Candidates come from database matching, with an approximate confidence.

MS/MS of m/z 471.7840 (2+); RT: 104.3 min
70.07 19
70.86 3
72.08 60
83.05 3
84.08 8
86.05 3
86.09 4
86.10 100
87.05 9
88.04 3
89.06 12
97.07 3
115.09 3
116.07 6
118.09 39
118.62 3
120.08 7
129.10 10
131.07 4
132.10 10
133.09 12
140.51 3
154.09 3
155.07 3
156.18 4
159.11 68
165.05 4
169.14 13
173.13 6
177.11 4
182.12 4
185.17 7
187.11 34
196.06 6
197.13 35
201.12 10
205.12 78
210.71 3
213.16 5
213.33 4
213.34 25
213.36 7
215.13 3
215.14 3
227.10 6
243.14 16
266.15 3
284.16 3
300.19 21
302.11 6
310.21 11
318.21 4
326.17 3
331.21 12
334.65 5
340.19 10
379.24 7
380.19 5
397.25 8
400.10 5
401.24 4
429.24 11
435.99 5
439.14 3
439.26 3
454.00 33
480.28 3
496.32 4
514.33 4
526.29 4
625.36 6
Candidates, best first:
1. SVLEPVISV	0.99
Mods: none; Chemical formula: C43H75N9O14; Mass error: +10.7 ppm; From protein: Ras GTPase-activating protein nGAP (RASAL2, Q9UJF2); Position in protein: 317-325; Stretches of unproven order: S1-V2
Peaks accounted for:
70.07 → P immonium
72.08 → V immonium
86.10 → L/I immonium
118.09 → y1
159.11 → a2
169.14 → internal-PV-CO
173.13 → internal-IS-CO
185.17 → internal-VL-CO
187.11 → b2
197.13 → internal-PV
201.12 → internal-IS
205.12 → y2
213.16 → internal-VL
215.14 → internal-LE-CO
227.10 → internal-EP
243.14 → internal-LE
300.19 → b3
310.21 → internal-PVI
318.21 → y3
326.17 → internal-EPV
340.19 → internal-LEP
397.25 → internal-PVIS
401.24 → a4
429.24 → b4
439.26 → internal-VLEP
496.32 → y5-H2O
514.33 → y5
526.29 → b5
625.36 → b6

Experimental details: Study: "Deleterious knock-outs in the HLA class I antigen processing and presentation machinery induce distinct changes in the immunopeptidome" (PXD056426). In terms of species, the sample is from Homo sapiens. Keep in mind that nobody digested this sample with a protease before measuring it. These are HCD spectra acquired on Q Exactive HF.